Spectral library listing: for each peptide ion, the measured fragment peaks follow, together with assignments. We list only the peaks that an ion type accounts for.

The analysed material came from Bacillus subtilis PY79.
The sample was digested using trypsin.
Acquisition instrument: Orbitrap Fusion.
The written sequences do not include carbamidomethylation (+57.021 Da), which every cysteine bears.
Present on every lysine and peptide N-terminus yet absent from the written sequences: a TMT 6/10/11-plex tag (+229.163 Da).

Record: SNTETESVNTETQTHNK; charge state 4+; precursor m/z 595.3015
[102.0550, 30.43] immonium E;[110.0714, 23.28] immonium H;[230.1705, 89.11] tag ion;[314.1930, 16.46] y3++;[317.2028, 13.75] b1
[376.2766, 81.31] y1;[431.2463, 31.93] b2;[490.3203, 81.26] y2;[504.2994, 20.65] a3;[514.2830, 20.42] b3-H2O
[532.2944, 80.03] b3;[627.3799, 65.99] y3;[633.3424, 21.26] a4;[661.3375, 100.00] b4;[728.4272, 62.20] y4
[762.3856, 37.56] b5;[856.4875, 14.72] y5;[891.4301, 35.74] b6;[957.5342, 65.67] y6;[960.4512, 61.56] b7-H2O
[978.4608, 24.47] b7;[1187.6228, 21.33] y8;[1301.6676, 39.83] y9
Confidence: confident

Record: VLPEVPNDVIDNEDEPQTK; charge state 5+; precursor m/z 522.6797
[102.0552, 10.55] immonium E;[209.0926, 2.81] internal-PE-H2O;[212.1035, 7.38] internal-PN;[226.1192, 7.24] internal-PQ;[227.0669, 3.04] internal-ED-H2O
[227.1033, 4.79] internal-PE;[230.0778, 5.61] internal-ND;[230.1708, 20.30] tag ion;[245.0774, 4.66] internal-ED;[294.1903, 3.37] y3-H2O++
[301.2445, 7.30] a1;[327.1309, 41.87] internal-PND;[329.2395, 26.59] b1;[359.1206, 3.11] internal-DNE;[376.2767, 35.62] y1
[414.3289, 3.49] a2;[426.1996, 12.82] internal-VPND;[442.3239, 59.81] b2;[459.3142, 28.20] y2-H2O;[477.3247, 49.54] y2
[539.2839, 2.95] internal-PNDVI;[587.3721, 6.01] y3-H2O;[588.3578, 14.88] y3-NH3;[605.3836, 12.90] y3;[640.4247, 18.04] a4
[668.4199, 100.00] b4;[684.4258, 26.59] y4-H2O;[685.4110, 5.94] y4-NH3;[702.4366, 52.15] y4;[739.4936, 13.88] a5
[767.4882, 43.04] b5;[813.4666, 3.91] y5-H2O;[946.5066, 3.89] y6;[1093.6106, 5.35] b8
Confidence: confident

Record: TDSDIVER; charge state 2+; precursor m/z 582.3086
[102.0550, 3.16] immonium E;[112.0870, 3.82] immonium R-NH3;[158.0925, 8.90] y1-NH3;[175.1191, 49.50] y1;[230.1705, 48.08] tag ion
[287.1353, 7.75] y2-NH3;[303.2235, 3.04] a1;[304.1624, 3.12] y2;[316.1513, 3.02] internal-SDI;[318.0937, 2.79] internal-DSD
[331.2184, 4.21] b1;[386.2067, 3.20] y3-NH3;[403.2308, 3.30] y3;[431.1791, 2.90] internal-DSDI;[446.2462, 16.19] b2
[516.3154, 41.83] y4;[533.2791, 4.36] b3;[630.2939, 3.14] b4-H2O;[631.3431, 2.48] y5;[648.3060, 100.00] b4
[718.3754, 30.80] y6;[733.3953, 5.32] a5;[761.3903, 38.01] b5;[832.4606, 2.74] a6;[833.4029, 6.44] y7
[860.4592, 10.17] b6;[989.4941, 4.73] b7;[1163.6135, 80.23] p
Confidence: confident

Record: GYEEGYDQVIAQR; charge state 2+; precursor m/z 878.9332
[101.0710, 7.97] immonium Q;[102.0551, 7.55] immonium E;[112.0870, 6.40] immonium R-NH3;[136.0758, 24.79] immonium Y;[158.0925, 13.10] y1-NH3
[175.1192, 100.00] y1;[230.1706, 43.84] tag ion;[287.1925, 7.16] b1;[422.2615, 6.70] a2;[450.2564, 6.18] b2
[579.3005, 10.66] b3;[708.3430, 8.10] b4;[714.4280, 19.24] y6;[765.3654, 13.57] b5;[928.4304, 8.44] b6
[1043.4553, 24.96] b7;[1171.5134, 10.99] b8
Confidence: fairly confident